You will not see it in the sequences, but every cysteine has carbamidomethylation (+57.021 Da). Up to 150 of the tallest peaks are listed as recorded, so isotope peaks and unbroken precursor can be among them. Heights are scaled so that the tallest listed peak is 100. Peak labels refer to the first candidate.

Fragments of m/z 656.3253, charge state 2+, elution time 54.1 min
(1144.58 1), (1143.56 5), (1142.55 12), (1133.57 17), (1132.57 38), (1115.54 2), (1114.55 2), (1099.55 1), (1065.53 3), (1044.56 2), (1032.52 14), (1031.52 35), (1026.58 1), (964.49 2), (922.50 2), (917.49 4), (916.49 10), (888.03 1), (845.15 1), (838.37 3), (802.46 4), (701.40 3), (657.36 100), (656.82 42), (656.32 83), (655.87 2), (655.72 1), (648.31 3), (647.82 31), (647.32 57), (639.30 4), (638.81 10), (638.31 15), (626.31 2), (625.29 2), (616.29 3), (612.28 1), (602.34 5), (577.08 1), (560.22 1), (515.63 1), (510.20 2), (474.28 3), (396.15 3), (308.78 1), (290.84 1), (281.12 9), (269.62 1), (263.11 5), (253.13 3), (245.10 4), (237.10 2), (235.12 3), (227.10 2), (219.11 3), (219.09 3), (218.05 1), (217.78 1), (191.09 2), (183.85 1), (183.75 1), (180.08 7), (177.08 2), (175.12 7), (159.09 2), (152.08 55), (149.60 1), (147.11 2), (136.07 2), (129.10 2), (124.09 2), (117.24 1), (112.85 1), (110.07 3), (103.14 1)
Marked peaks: {"175.12": "y1+", "474.28": "y3+", "602.34": "y4+", "701.40": "y5+", "802.46": "y6+", "916.49": "y7+", "1031.52": "y8+", "1132.57": "y9+", "180.08": "b1+", "281.12": "b2+", "396.15": "b3+", "510.20": "b4+", "838.37": "b7+", "1114.55": "y9-H2O+", "1115.54": "y9-NH3+", "263.11": "b2-H2O+", "152.08": "a1+", "253.13": "a2+", "647.32": "prec-H2O++", "656.32": "prec++", "110.07": "H immonium", "159.09": "W immonium", "647.82": "prec-H2O++ iso1", "648.31": "prec-H2O++ iso2", "656.82": "prec++ iso1", "1032.52": "y8+ iso1", "1133.57": "y9+ iso1"}
Hits:
1. (+42.01)-HTDNTVQWLR, probability 99%
PTMs: acetylation on the N-terminus; Molecular formula: C57H86N18O18; Calculated monoisotopic mass: 1310.6367 Da; Matched intensity: 67%; Source protein: Ras GTPase-activating-like protein IQGAP2 (IQGAP2, Q13576); Organism: Homo sapiens

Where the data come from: Sample organism: Homo sapiens. Enzymatic digestion was performed using trypsin. Which fragmentation method? HCD.